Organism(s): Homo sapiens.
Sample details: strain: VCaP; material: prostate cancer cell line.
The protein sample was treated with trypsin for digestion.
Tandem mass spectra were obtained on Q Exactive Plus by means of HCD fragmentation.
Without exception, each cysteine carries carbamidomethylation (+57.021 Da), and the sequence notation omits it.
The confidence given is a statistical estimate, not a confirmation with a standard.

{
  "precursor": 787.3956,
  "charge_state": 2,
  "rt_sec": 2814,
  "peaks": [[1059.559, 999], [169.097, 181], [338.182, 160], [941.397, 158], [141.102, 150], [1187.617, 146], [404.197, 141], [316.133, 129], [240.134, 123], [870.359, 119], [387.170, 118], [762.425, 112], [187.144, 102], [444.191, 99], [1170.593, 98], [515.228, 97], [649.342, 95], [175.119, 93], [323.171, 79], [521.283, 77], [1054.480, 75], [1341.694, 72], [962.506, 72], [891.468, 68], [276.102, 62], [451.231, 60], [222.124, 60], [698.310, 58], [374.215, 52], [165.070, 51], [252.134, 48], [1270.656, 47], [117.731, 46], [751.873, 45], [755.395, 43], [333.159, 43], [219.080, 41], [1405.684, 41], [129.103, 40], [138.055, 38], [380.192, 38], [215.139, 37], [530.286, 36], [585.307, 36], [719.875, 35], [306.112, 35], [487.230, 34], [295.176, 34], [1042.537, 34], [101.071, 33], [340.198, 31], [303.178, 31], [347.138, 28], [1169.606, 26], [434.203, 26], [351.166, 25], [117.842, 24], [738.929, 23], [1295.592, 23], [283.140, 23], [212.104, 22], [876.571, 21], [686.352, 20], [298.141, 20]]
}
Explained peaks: 175.12 [y1 +R], 303.18 [y2 +Q], 374.22 [y3 +A], 521.28 [y4 +F], 649.34 [y5 +Q], 762.43 [y6 +I], 891.47 [y7 +E], 962.51 [y8 +A], 1059.56 [y9 +P], 530.29 [y9^2+], 1187.62 [y10 +Q], 1405.68 [y12 +AM(ox)], 751.87 [y13^2+ +P], 169.10 [b2 +AP], 240.13 [b3 +A], 387.17 [b4 +M(ox)], 515.23 [b5 +Q], 1042.54 [y9-NH3], 1169.61 [y10-H2O], 1170.59 [y10-NH3], 585.31 [y10-H2O^2+], 1270.66 [y11-CH4SO], 1341.69 [y12-CH4SO], 719.88 [y13-CH4SO^2+], 222.12 [b3-H2O], 323.17 [b4-CH4SO], 451.23 [b5-CH4SO], 141.10 [a2], 487.23 [a5], 755.40 [precursor-CH4SO^2+], 219.08 [internal AM(ox)], 276.10 [internal M(ox)Q], 298.14 [internal PAE], 316.13 [internal PAM(ox)], 347.14 [internal AM(ox)Q], 444.19 [internal PAM(ox)Q], 686.35 [internal PAEIQF], 101.07 [imm Q]
Likeliest peptide: APAM(ox)QPAEIQFAQR (99%)
Modifications: oxidation on M4; Monoisotopic mass: 1572.7719 Da; Precursor mass error: +3.0 ppm; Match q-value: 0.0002; Protein: Ribosomal RNA processing protein 1 homolog B (RRP1B, Q14684); Protein positions: 2-15; Taxon: Homo sapiens; Stretches of unproven order: none